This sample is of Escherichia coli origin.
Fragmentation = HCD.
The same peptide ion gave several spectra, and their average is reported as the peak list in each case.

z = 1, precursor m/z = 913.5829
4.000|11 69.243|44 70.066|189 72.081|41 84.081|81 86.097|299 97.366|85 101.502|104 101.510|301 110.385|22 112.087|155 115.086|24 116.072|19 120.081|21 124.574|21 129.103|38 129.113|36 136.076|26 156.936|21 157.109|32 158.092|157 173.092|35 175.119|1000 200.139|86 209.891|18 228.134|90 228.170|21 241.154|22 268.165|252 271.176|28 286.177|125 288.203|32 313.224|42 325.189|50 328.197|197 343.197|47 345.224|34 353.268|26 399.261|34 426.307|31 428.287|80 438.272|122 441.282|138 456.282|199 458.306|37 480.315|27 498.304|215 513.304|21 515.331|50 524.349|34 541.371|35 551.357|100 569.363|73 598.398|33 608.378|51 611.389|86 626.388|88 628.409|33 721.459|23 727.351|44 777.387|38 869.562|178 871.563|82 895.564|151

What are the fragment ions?
175.119: y1 | 86.097: imm L/I | 498.304: y5-NH3 | 456.282: b5 | 112.087: imm R-NH3 | 895.564: precursor-H2O | 441.282: y4-NH3 | 286.177: b3 | 438.272: b5-H2O | 551.357: b6-H2O | 228.134: int(GLG) | 626.388: b7 | 611.389: y6-NH3 | 428.287: a5 | 569.363: b6 | 608.378: b7-H2O | 515.331: y5 | 458.306: y4 | 129.113: imm R | 541.371: a6 | 173.092: b2 | 345.224: y3 | 399.261: b4 | 598.398: a7 | 628.409: y6 | 157.109: y1-H2O | 288.203: y2 | 721.459: b8-H2O

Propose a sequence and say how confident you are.
ATLLGLGLR
Est. probability: 99%

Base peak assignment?
Ion: y1. m/z: 175.119. Corresponds to the last residue (R), charge 1+.

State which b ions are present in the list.
b2, b3, b4, b5, b6 and b7.

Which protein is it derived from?
Large ribosomal subunit protein uL30 (rpmD, P0AG51), residues 22 to 30.

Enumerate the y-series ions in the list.
y1, y2, y3, y4, y5 and y6.